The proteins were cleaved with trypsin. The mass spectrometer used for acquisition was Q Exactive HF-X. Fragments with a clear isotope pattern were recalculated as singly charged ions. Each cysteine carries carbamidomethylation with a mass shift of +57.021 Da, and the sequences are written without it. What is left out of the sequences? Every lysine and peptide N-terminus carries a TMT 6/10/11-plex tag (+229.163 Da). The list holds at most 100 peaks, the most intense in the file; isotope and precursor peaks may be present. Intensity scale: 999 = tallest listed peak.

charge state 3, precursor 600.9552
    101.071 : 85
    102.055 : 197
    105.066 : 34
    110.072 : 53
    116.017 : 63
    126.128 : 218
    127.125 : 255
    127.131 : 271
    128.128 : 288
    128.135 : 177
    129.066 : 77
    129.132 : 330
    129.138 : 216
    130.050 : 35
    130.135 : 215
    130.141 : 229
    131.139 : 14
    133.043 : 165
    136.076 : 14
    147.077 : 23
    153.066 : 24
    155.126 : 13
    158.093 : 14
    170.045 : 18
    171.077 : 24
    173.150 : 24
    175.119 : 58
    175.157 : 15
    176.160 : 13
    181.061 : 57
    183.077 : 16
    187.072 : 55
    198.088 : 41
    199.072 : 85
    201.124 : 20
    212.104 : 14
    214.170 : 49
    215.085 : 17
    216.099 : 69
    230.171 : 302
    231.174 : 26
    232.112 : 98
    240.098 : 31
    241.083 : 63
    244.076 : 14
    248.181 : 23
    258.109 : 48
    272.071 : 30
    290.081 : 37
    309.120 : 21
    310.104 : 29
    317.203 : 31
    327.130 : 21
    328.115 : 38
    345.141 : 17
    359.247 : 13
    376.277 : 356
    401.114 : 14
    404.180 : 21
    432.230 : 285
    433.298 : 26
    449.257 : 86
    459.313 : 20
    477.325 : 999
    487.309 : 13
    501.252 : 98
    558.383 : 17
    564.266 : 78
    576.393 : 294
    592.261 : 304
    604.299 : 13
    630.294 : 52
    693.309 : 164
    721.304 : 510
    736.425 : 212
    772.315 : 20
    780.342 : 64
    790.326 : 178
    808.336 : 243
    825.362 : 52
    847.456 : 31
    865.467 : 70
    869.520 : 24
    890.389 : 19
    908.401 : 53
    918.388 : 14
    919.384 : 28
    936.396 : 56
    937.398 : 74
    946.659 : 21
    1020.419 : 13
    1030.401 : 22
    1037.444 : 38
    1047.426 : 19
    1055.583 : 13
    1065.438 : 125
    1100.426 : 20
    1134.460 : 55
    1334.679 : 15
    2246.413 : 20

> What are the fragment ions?
376.277 = y1+, 477.325 = y2+, 576.393 = y3+, 736.425 = y4+, 865.467 = y5+, 317.203 = b1+, 432.230 = b2+, 592.261 = b3+, 721.304 = b4+, 808.336 = b5+, 936.396 = b6+, 1065.438 = b7+, 359.247 = y1-NH3+, 459.313 = y2-H2O+, 558.383 = y3-H2O+, 847.456 = y5-H2O+, 790.326 = b5-H2O+, 918.388 = b6-H2O+, 1047.426 = b7-H2O+, 564.266 = a3+, 693.309 = a4+, 780.342 = a5+, 908.401 = a6+, 1037.444 = a7+, 198.088 = internal-SQ-H2O, 201.124 = internal-VT, 216.099 = internal-SQ, 240.098 = internal-QE-H2O, 258.109 = internal-QE, 272.071 = internal-CE-H2O, 290.081 = internal-CE, 327.130 = internal-ESQ-H2O, 345.141 = internal-ESQ, 101.071 = immonium Q, 102.055 = immonium E, 133.043 = immonium C(cam), 230.171 = intact tag, 126.128 = reporter ion, 127.125 = reporter ion, 127.131 = reporter ion, 128.128 = reporter ion, 128.135 = reporter ion, 129.132 = reporter ion, 129.138 = reporter ion, 130.135 = reporter ion, 130.141 = reporter ion, 131.139 = reporter ion, 231.174 = intact tag 13C

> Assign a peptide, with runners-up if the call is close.
SDCESQECVTK, probability 99%

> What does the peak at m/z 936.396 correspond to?
The annotation at m/z 936.396 is b6+, which stands for the first 6 residues (SDCESQ), charge 1+.

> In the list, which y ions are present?
y1, y2, y3, y4 and y5.

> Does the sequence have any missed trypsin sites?
No missed cleavages.